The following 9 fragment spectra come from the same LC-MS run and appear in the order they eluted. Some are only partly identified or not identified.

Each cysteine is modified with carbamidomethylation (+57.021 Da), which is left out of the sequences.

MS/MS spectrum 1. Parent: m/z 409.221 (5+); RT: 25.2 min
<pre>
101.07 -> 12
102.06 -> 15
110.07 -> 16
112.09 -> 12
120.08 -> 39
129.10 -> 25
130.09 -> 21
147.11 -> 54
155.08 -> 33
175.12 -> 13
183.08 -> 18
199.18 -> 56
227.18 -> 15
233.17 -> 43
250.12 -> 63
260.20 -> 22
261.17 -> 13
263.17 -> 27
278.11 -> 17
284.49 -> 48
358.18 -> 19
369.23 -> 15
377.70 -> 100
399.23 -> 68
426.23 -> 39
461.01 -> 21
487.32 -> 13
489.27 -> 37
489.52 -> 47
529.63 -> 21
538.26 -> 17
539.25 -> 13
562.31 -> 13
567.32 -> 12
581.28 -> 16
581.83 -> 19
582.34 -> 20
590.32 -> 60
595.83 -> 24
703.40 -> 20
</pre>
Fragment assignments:
y1 +R 175.12
y3 +PP 369.23
y4²⁺ +R 263.17
y7²⁺ +GGD 377.70
y8²⁺ +P 426.23
y8³⁺ 284.49
y16³⁺ 529.63
b3 +SNR 358.18
b11²⁺ 567.32
b12²⁺ +G 595.83
imm. R-NH3 112.09
Putative IDs: {"SNRPPTRPIGGGPGGDRPPR isolated at M+1": "90%"}
Mods: none
Precursor neutral mass: 2041.069 Da (M+1 peak)

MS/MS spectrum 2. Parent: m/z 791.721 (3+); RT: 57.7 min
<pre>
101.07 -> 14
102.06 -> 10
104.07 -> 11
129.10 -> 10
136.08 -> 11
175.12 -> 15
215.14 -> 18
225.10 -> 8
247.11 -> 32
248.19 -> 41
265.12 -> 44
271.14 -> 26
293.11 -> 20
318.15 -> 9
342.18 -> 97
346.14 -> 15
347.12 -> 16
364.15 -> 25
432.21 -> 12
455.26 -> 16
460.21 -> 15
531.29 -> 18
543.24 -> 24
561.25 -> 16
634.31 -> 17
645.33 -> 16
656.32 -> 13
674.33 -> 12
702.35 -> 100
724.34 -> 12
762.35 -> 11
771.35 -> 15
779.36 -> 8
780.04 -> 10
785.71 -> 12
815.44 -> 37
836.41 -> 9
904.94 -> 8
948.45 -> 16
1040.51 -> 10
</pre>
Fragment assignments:
y1 +R 175.12
y5 531.29
y6 +N 645.33
y7 +G 702.35
y8 +I 815.44
y15²⁺ 836.41
y16²⁺ +H 904.94
y17²⁺ +S 948.45
y19²⁺ +AI 1040.51
b2 +EY 293.11
b3 +A 364.15
b13²⁺ 779.36
b3-H2O 346.14
a1 102.06
a2 265.12
precursor-NH3³⁺ 785.71
internal SH 225.10
internal IGNG 342.18
imm. Q 101.07
imm. Y 136.08
Putative IDs: {"EYAISHEKLEDNQIGNGLGER isolated at M+1": "99%"}
Mods: none
Precursor neutral mass: 2372.141 Da (M+1 peak)

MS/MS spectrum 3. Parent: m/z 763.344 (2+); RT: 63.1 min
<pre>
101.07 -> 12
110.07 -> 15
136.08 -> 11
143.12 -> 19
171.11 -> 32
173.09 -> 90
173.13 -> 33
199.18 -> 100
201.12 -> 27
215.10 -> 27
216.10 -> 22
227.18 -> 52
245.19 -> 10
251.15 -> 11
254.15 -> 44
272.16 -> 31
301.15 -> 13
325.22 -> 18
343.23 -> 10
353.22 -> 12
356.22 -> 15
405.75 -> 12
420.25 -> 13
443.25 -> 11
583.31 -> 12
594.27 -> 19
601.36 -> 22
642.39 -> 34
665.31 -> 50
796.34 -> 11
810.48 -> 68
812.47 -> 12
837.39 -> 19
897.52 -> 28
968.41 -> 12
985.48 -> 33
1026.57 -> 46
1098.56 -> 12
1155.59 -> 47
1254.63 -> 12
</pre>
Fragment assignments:
y2 +PG 173.09
y8 837.39
y9 +M 968.41
b2 +VD 215.10
imm. Q 101.07
imm. H 110.07
Putative IDs: {"VDSQQMPDIHMAPG": "65%", "none of these": "35%"}
Precursor neutral mass: 1524.673 Da

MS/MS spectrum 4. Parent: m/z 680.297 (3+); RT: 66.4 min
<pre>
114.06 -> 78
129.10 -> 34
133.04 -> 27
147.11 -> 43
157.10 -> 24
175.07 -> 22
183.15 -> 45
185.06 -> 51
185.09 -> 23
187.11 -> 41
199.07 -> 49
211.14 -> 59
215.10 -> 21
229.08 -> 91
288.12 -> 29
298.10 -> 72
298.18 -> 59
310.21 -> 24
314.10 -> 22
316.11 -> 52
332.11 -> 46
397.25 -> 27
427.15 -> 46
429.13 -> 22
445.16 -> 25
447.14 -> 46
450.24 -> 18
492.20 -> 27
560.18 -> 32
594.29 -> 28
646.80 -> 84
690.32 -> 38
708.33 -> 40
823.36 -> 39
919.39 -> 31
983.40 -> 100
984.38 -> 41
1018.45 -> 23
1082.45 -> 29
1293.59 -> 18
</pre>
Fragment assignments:
y1 +K 147.11
y4 +GM[Oxidation]V 450.24
y6 +GS 594.29
y7 +N 708.33
y8 +D 823.36
y9 +C 983.40
y9²⁺ 492.20
y10 +V 1082.45
y12²⁺ +PL 646.80
y1-H2O 129.10
y7-H2O 690.32
y9-CH4SO 919.39
internal PLV 310.21
internal DSE-H2O 314.10
internal DSE 332.11
internal DSED 447.14
imm. C(cam) 133.04
Putative IDs: {"ADSEDVQ[Deamidated]PLVCDNGSGM[Oxidation]VK isolated at M+1": "85%", "none of these": "15%"}
Mods: deamidation on Q7 and oxidation on M17
Precursor neutral mass: 2037.869 Da (M+1 peak)

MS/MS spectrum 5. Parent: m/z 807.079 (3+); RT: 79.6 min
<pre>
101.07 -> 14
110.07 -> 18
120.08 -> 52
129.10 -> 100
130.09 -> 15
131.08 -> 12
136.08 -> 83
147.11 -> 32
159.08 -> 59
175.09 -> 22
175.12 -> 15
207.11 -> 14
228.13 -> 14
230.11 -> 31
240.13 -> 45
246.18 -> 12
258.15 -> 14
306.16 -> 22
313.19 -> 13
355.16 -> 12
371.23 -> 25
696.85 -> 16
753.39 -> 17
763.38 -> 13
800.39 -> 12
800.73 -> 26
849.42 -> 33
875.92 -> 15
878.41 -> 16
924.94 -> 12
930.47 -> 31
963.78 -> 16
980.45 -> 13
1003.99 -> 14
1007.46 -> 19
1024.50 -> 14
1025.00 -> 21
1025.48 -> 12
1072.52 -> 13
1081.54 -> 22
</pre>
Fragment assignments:
y1 +K 147.11
y2 +V 246.18
y11²⁺ 696.85
y15²⁺ 924.94
y17²⁺ +AQ 1024.50
b2 +EK 258.15
b3 +L 371.23
y1-H2O 129.10
y1-NH3 130.09
y16-NH3²⁺ 980.45
y18-NH3²⁺ 1072.52
b2-H2O 240.13
precursor-H2O³⁺ 800.73
internal LAQ 313.19
imm. Q 101.07
imm. Y 136.08
y17²⁺ M+1 1025.00
Putative IDs: {"EKLAQVIEDADYYKDEVYVK isolated at M+1": "85%", "none of these": "15%"}
Mods: none
Precursor neutral mass: 2418.215 Da (M+1 peak)

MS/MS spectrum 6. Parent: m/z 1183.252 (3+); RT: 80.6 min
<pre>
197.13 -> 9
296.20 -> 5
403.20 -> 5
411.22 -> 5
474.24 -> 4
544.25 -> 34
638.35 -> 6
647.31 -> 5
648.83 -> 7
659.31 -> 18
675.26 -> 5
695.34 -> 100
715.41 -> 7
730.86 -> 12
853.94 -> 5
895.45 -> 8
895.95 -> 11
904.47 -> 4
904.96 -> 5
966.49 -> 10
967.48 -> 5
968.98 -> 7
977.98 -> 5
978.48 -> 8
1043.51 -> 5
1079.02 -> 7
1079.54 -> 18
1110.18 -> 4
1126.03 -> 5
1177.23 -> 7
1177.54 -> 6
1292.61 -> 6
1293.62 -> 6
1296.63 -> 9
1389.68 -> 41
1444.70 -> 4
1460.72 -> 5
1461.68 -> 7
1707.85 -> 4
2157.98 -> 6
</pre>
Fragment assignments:
y4 403.20
y5 +A 474.24
y7 +IK 715.41
y12 1292.61
y13 +P 1389.68
y13²⁺ 695.34
y14 +A 1460.72
y14²⁺ 730.86
b6 659.31
b9 +PPI 966.49
b13 1296.63
b13²⁺ 648.83
b17²⁺ 853.94
b18²⁺ +T 904.47
b19²⁺ +F 977.98
b20²⁺ +M 1043.51
b21²⁺ +A 1079.02
y11-H2O 1177.54
b18-H2O²⁺ 895.45
b18-NH3²⁺ 895.95
b19-H2O²⁺ 968.98
internal PV 197.13
internal PVVD 411.22
internal PPSYDD 675.26
b19²⁺ M+1 978.48
y12 M+1 1293.62
Putative IDs: {"QRSESAPPITAGTPVVDTFMAPPSYDDIKANGGR isolated at M+2": "90%"}
Mods: none
Precursor neutral mass: 3546.734 Da (M+2 peak)

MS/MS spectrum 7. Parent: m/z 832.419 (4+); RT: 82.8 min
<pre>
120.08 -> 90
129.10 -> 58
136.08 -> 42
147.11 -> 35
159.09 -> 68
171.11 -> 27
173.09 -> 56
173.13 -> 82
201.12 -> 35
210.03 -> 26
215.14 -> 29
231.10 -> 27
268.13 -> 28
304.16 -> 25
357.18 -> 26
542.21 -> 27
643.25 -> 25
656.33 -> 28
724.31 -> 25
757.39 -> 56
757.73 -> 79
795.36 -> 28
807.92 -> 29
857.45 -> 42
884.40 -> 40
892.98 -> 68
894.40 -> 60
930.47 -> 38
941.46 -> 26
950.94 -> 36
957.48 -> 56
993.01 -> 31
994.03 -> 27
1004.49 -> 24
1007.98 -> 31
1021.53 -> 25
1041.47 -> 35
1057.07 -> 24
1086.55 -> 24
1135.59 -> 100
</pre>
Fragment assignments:
y1 +K 147.11
y16²⁺ 807.92
y17²⁺ +V 857.45
y18²⁺ +A 892.98
y19²⁺ +E 957.48
y20²⁺ +A 993.01
y23²⁺ +PST 1135.59
y23³⁺ 757.39
b2 +AT 173.09
y1-H2O 129.10
internal APST 357.18
internal PDAEE 542.21
internal PDAEET 643.25
Putative IDs: {"ATPDAEETVAAPSTAEAVVAEAVRADGGDKEAVK isolated at M+1": "60%", "none of these": "40%"}
Precursor neutral mass: 3325.647 Da (M+1 peak)

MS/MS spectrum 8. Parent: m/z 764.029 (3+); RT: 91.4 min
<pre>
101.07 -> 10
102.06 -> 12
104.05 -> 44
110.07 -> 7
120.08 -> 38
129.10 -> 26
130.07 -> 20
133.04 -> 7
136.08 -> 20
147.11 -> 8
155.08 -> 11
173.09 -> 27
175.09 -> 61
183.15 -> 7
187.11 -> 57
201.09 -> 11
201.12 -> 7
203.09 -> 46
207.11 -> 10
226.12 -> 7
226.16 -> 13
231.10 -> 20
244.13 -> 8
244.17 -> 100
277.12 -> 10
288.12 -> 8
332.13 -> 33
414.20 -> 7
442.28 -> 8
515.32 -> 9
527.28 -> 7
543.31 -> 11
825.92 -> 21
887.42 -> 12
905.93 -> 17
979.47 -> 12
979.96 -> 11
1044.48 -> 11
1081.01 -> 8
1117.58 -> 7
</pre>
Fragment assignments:
y1 +K 147.11
y2 +P 244.17
y5 +ATV 515.32
y10 1117.58
y15²⁺ 825.92
y16²⁺ +C 905.93
y17²⁺ +F 979.47
b2 +MA 203.09
b3 +E 332.13
y1-H2O 129.10
y2-H2O 226.16
a2 175.09
internal AT-H2O 155.08
internal AT 173.09
internal AE 201.09
internal TV 201.12
internal ET 231.10
internal DK 244.13
internal EF 277.12
internal DAT 288.12
imm. E 102.06
imm. M 104.05
imm. F 120.08
imm. C(cam) 133.04
Putative IDs: {"MAEFCGFETVDKMIDATVPK isolated at M+1": "90%"}
Mods: only the fixed ones
Precursor neutral mass: 2289.065 Da (M+1 peak)

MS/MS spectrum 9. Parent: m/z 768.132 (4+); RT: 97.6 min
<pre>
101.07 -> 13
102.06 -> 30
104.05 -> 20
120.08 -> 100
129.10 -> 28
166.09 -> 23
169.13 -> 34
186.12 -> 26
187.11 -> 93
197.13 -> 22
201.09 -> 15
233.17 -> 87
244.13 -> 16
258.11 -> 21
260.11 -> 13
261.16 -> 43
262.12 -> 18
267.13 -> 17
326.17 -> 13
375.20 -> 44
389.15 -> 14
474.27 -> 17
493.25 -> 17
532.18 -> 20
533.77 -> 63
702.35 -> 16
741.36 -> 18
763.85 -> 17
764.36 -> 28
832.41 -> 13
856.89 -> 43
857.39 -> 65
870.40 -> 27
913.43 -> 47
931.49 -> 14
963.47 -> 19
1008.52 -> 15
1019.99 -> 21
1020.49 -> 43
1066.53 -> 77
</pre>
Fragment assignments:
y5 493.25
y7 +TF 741.36
y8 +E 870.40
y10 +PV 1066.53
y10²⁺ 533.77
b7 832.41
b8 +V 931.49
y1-H2O 129.10
internal GAM 260.11
internal EVP 326.17
internal GFVA 375.20
internal MQE 389.15
imm. Q 101.07
imm. E 102.06
imm. M 104.05
imm. F 120.08
Putative IDs: {"IKEEQGFVAEAAELMQEVPVETFGAMSK isolated at M+1": "60%", "none of these": "40%"}
Precursor neutral mass: 3068.499 Da (M+1 peak)

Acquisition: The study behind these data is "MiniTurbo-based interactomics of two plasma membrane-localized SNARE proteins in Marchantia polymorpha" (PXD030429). Sample source (organism): Marchantia polymorpha. The proteins underwent trypsin digestion. These are HCD spectra acquired on Q Exactive.